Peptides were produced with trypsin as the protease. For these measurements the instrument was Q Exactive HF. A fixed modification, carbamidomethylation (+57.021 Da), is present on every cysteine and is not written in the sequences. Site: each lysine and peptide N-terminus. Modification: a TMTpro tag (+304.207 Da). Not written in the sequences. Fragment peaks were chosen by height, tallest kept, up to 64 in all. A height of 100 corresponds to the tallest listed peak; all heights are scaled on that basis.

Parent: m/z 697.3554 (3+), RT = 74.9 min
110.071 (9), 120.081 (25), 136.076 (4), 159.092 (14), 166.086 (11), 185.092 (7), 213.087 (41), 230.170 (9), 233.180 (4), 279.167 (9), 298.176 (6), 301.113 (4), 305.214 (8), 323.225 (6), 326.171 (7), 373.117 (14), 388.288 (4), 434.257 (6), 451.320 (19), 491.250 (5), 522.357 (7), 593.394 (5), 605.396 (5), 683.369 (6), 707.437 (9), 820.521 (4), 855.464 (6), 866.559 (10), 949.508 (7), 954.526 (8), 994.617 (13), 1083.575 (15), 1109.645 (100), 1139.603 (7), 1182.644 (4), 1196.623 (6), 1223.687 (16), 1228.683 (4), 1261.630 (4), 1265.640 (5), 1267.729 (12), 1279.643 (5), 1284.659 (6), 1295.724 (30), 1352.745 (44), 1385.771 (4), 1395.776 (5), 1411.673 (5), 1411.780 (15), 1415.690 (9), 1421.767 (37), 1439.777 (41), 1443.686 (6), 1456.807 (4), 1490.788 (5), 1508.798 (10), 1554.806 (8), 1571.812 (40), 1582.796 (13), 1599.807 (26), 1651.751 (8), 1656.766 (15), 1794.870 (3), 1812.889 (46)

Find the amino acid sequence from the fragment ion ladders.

The precursor at m/z 697.3554, charge 3+, has a neutral mass of 2089.044 Da.

The y ions, taken from the C-terminus, build up from water plus a proton (19.018):
y1 166.086: +147.068 = F
y2 279.167: +113.081 = L/I
y4 491.250: +212.083 = possibly D + P (order not shown)
Intact peptide (MH+) less the final y ion: 1598.80 = residues left unassigned

b series | from N-terminus | start H+ (1.007):
b1 434.257: +433.250 = E with the terminal +304.21
b2 866.559: +432.302 = K(+304.21)
b3 994.617: +128.058 = Q
b4 1109.645: +115.028 = D
b5 1295.724: +186.079 = W
b6 1352.745: +57.021 = G
b7 1439.777: +87.032 = S
b8 1599.807: +160.030 = C(+57.02)

These singly charged ions give only part of the sequence: EKQDWGSC[212.083 Da]LF. Mass does not tell L from I, so L stands for either.

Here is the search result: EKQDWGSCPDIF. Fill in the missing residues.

- PD: calculated 212.080, observed 212.083
Whole peptide: calculated 2089.044 Da, measured 2089.044.

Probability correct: 99%
Labelled peaks: 120.081 is imm(F), 159.092 is imm(W), 166.086 is y1, 185.092 is internal PD-CO, 213.087 is internal PD, 279.167 is y2, 305.214 is tag ion, 326.171 is internal PDI, 373.117 is internal CPD, 434.257 is b1, 491.250 is y4, 866.559 is b2, 994.617 is b3, 1109.645 is b4, 1267.729 is a5, 1295.724 is b5, 1352.745 is b6, 1411.780 is a7, 1421.767 is b7-H2O, 1439.777 is b7, 1571.812 is a8, 1599.807 is b8, 1794.870 is b10-NH3